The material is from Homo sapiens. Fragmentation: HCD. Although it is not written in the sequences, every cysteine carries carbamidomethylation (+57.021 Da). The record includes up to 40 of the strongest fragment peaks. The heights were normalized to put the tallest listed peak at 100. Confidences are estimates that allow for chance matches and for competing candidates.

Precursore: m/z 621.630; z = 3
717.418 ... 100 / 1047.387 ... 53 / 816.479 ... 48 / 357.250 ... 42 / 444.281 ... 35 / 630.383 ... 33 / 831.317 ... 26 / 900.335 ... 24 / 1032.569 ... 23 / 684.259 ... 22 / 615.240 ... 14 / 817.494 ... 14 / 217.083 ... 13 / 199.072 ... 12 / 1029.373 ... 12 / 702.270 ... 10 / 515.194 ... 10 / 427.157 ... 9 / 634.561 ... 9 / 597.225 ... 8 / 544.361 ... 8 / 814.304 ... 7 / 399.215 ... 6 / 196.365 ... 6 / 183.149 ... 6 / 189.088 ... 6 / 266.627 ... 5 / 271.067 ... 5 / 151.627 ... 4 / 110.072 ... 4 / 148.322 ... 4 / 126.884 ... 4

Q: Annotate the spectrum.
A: 110.072 H immonium; 189.088 internal ST; 199.072 internal SE-H2O; 217.083 internal SE; 357.250 y3+; 427.157 b4+; 444.281 y4+; 515.194 b10-H2O++; 597.225 b6-H2O+; 615.240 b6+; 630.383 y6+; 684.259 b7-H2O+; 702.270 b7+; 717.418 y7+; 816.479 y8+; 831.317 b8+; 900.335 b9-H2O+; 1029.373 b10-H2O+; 1032.569 y10+; 1047.387 b10+

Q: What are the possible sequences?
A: HSDSSTSESEVSSVSPLK
Assignment confidence: good
Alternative assignments: n/a

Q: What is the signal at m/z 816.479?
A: The ion y8+ gives the peak at m/z 816.479; it corresponds to the last 8 residues (VSSVSPLK), charge 1+.